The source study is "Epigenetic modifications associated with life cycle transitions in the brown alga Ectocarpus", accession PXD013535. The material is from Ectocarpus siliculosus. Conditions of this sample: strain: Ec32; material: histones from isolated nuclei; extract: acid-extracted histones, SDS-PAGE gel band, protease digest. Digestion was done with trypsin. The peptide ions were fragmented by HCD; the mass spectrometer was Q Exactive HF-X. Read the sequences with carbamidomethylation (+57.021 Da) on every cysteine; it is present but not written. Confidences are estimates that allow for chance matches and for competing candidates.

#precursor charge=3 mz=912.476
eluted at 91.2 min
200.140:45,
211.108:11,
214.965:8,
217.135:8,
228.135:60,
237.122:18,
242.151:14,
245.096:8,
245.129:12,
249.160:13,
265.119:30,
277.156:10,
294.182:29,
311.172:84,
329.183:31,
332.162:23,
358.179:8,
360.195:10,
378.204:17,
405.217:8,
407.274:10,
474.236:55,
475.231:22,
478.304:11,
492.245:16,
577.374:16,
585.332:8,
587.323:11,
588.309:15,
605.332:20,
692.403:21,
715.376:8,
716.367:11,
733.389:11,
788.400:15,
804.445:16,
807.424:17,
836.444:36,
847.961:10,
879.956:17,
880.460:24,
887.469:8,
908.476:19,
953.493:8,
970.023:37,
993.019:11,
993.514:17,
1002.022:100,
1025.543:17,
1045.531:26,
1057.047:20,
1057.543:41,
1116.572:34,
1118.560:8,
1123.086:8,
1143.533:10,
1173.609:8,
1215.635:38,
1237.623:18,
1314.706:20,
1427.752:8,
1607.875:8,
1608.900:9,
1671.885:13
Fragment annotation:
* 1002.022 = y18^2
* 311.172 = b3-18
* 228.135 = b2
* 474.236 = b4-18
* 200.140 = a2
* 1057.543 = y19-17^2
* 1215.635 = y11
* 970.023 = y18-64^2
* 836.444 = y15^2
* 1116.572 = y10
* 329.183 = b3
* 265.119 = internal-TY
* 294.182 = y2
* 1045.531 = y9
* 880.460 = y16^2+i
* 332.162 = internal-PFS
* 692.403 = y6
* 605.332 = b5
* 1057.047 = y19-18^2
* 1314.706 = y12
* 908.476 = y8
* 237.122 = internal-TY-28
* 879.956 = y16^2
* 807.424 = y7
* 378.204 = internal-LTY
* 993.514 = y18-17^2
* 577.374 = y5
* 804.445 = y15-64^2
* 492.245 = b4
* 588.309 = b5-17
* 242.151 = internal-LQ
* 1671.885 = y15
* 245.129 = internal-PF
* 478.304 = y4
* 211.108 = b2-17
* 716.367 = b6-17
* 733.389 = b6
* 587.323 = b5-18
* 993.019 = y18-18^2
* 360.195 = internal-M(+15.99)LV
* 847.961 = y16-64^2
* 277.156 = y2-17
* 1607.875 = y15-64
* 245.096 = internal-PM(+15.99)
* 405.217 = internal-YLQ
* 953.493 = y17^2
* 358.179 = internal-PM(+15.99)L
* 217.135 = internal-PF-28
* 715.376 = b6-18
Candidates, best first:
#1 NLTYLQPFSPM(+15.99)LVVAHTN(+0.98)DVALFK: 0.90
#2 NLTYLQPFSP(+15.99)MLVVAHTN(+0.98)DVALFK: 0.05
Formula: C127H195N29O36S | Calculated monoisotopic mass: 2734.4040 Da | Share of listed intensity explained: 87% | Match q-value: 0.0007